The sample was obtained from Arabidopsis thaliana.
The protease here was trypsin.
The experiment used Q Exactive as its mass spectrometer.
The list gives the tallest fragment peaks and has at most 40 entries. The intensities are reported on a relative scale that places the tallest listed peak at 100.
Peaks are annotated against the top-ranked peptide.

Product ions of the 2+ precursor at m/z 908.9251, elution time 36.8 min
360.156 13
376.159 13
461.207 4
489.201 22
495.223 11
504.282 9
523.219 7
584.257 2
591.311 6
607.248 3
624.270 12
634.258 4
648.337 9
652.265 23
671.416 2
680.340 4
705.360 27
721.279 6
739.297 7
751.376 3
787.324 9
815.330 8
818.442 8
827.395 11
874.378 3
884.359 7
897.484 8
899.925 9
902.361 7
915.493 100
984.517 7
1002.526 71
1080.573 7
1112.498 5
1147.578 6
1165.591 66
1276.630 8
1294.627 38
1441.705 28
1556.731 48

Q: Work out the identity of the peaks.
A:
504.282,y6
591.311,y7 +S
648.337,y8 +G
705.360,y9 +G
818.442,y10 +L
915.493,y11 +P
1002.526,y12 +S
1165.591,y13 +Y
1294.627,y14 +E
1441.705,y15 +F
1556.731,y16 +D
827.395,y17^2 +P
523.219,b4
652.265,b5 +E
815.330,b6 +Y
902.361,b7 +S
1112.498,b9 +PL
897.484,y11-H2O
984.517,y12-H2O
1147.578,y13-H2O
1276.630,y14-H2O
634.258,b5-H2O
884.359,b7-H2O
495.223,a4
624.270,a5
899.925,precursor-H2O^2
360.156,int. PDF
489.201,int. PDFE
739.297,int. PDFEYS

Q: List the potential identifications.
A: YPDFEYSPLGGSGAGTAK
Match confidence: secure

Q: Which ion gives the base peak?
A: m/z 915.493 is due to y11, that is, the last 11 residues (PLGGSGAGTAK), charge 1+.

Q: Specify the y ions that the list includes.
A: y6, y7, y8, y9, y10, y11, y12, y13, y14, y15, y16 and y17.